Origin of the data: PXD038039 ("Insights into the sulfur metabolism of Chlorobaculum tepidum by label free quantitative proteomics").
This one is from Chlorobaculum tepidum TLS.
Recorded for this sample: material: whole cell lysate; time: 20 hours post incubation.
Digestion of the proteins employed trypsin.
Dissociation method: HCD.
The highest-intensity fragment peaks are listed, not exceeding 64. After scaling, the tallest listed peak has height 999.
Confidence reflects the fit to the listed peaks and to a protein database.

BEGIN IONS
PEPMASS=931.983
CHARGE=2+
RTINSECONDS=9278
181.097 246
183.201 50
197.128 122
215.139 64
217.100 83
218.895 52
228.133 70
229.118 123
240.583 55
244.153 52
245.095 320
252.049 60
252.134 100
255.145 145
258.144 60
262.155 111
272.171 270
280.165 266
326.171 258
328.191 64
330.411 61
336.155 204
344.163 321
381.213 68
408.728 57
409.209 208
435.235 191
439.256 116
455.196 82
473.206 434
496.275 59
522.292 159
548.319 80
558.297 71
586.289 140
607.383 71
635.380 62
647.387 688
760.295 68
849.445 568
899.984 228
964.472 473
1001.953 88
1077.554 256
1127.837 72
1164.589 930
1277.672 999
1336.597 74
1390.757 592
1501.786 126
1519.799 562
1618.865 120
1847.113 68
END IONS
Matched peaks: 272.171 [y2], 435.235 [y3], 548.319 [y4], 647.387 [y5], 849.445 [y7], 964.472 [y8], 1077.554 [y9], 1164.589 [y10], 1277.672 [y11], 1390.757 [y12], 1519.799 [y13], 1618.865 [y14], 245.095 [b2], 344.163 [b3], 473.206 [b4], 586.289 [b5], 255.145 [y2-NH3], 1501.786 [y13-H2O], 181.097 [b2-CH4SO], 280.165 [b3-CH4SO], 409.209 [b4-CH4SO], 455.196 [b4-H2O], 522.292 [b5-CH4SO], 635.380 [b6-CH4SO], 217.100 [a2], 558.297 [a5], 899.984 [precursor-CH4SO++], 197.128 [int. PV], 229.118 [int. VE], 326.171 [int. PVE], 439.256 [int. PVEI]
Peptide matches:
1. M[+15.9949]PVEILSIDSDVLYPR (99%)
Modifications: oxidation on M1 | Formula: C83H135N19O27S | Calculated monoisotopic mass: 1861.9496 Da | Bonds covered: 12 of 15 | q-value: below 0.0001 | Measured neutral mass: 1861.951 Da | Order taken from the database: M1-P2, S10-D11, P15-R16